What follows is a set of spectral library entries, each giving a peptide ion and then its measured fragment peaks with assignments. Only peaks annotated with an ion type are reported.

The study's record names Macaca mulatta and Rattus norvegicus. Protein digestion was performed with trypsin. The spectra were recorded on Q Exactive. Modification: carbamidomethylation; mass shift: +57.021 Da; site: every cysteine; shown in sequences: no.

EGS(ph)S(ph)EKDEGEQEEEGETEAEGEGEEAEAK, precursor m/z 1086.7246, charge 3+
    919.395/999 <y9>
    1119.474/904 <y11>
    1048.438/579 <y10>
    733.333/568 <y7>
    1349.569/500 <y13>
    1248.518/416 <y12>
    1535.628/322 <y15>
    418.227/221 <y4>
    241.080/193 <EE-18 internal>
    547.269/190 <y5>
    259.090/172 <EE internal>
    231.096/164 <ET internal>
    1030.426/142 <y10-18>
    862.374/137 <y8>
    298.102/132 <EGE-18 internal>
    316.112/132 <EGE internal>
    258.108/128 <EQ internal>
    1664.677/115 <y16>
    1004.251/109 <b8-18>
    347.191/100 <y3>
    1478.600/97 <y14>
    270.107/96 <GET-18 internal>
    1230.501/91 <y12-18>
    302.131/90 <TEA internal>
    288.118/85 <GET internal>
    387.150/84 <EQE internal>
    370.124/83 <EEE-18 internal>
    369.138/81 <EQE-18 internal>
    329.180/79 <y3-18>
    1190.326/74 <b10-18>
    1793.699/72 <y17>
    1447.432/71 <b12-18>
    516.190/69 <EQEE internal>
    1318.390/68 <b11-18>
    388.134/67 <EEE internal>
    901.387/62 <y9-18>
    445.157/60 <EEEG internal>
Reliability: 99%

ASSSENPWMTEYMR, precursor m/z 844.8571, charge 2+
    1113.484/999 <y8>
    136.075/307 <imm. Y>
    830.351/253 <y6>
    699.310/240 <y5>
    1227.523/236 <y9>
    175.119/186 <y1>
    1016.434/179 <y7>
    469.222/125 <y3>
    598.261/54 <y4>
    159.076/49 <b2>
Reliability: 99%

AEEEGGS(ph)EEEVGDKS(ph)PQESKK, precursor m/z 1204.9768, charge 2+
    716.390/999 <y6>
    1155.980/789 <parent-98^2>
    785.412/537 <y7-98>
    362.237/343 <y3>
    1085.555/303 <y10-98>
    1128.425/275 <b11-98>
    1029.356/239 <b10-98>
    913.509/234 <y8-98>
    1183.534/216 <y10>
    1300.477/188 <b13-98>
    491.278/163 <y4>
    900.311/162 <b9-98>
    216.134/149 <SK internal>
    698.382/143 <y6-18>
    1429.569/143 <b14-98 13C>
    771.270/134 <b8-98>
    883.386/125 <y7>
    201.086/113 <b2>
    275.206/112 <y2>
    570.289/112 <PQESK internal>
    1428.576/96 <b14-98>
    1165.516/86 <y10-18>
    1282.593/84 <y11>
    1313.673/78 <y12-98>
    642.236/77 <b7-98>
    330.126/74 <b3>
    473.271/73 <y4-18>
    1595.578/62 <b15-98>
    1028.538/59 <y9-98>
    926.897/47 <y17-98^2>
    1949.711/46 <b18-98>
Reliability: 99%